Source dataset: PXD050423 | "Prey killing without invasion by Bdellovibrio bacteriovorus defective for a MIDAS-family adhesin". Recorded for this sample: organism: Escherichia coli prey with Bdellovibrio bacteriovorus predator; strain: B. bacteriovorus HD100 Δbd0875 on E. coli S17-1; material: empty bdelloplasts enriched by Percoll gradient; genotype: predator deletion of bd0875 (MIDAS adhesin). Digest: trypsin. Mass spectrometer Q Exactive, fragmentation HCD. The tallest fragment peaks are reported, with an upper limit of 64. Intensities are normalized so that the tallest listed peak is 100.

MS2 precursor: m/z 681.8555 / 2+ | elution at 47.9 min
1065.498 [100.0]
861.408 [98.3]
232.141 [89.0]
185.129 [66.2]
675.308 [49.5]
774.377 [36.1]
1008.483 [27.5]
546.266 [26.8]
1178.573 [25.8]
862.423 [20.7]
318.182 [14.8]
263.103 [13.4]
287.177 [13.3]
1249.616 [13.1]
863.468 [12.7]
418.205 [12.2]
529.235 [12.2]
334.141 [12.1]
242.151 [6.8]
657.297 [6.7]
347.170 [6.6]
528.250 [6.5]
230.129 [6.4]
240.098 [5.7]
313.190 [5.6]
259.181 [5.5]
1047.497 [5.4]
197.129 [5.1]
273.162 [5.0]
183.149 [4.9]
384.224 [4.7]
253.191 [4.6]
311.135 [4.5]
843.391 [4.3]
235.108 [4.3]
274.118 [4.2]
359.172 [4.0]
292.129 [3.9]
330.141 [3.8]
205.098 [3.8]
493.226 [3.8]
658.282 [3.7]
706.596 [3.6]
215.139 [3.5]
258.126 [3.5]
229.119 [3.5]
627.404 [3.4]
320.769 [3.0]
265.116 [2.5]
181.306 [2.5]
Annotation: 232.141 y2 +GR, 347.170 y3 +D, 418.205 y4 +A, 546.266 y5 +Q, 675.308 y6 +E, 774.377 y7 +V, 861.408 y8 +S, 1008.483 y9 +F, 1065.498 y10 +G, 1178.573 y11 +L, 1249.616 y12 +A, 185.129 b2 +LA, 330.141 y3-NH3, 528.250 y5-H2O, 529.235 y5-NH3, 657.297 y6-H2O, 658.282 y6-NH3, 843.391 y8-H2O, 1047.497 y10-H2O, 205.098 internal GF, 229.119 internal VE, 235.108 internal FS, 242.151 internal ALG, 274.118 internal GFS-H2O, 292.129 internal GFS, 318.182 internal LGF
Proposed peptides: {"LALGFSVEQADGR": 0.99}
Modifications: none; Calculated monoisotopic mass: 1361.6939 Da; Precursor error: +1.8 ppm; Residues the ladder does not order: G12-R13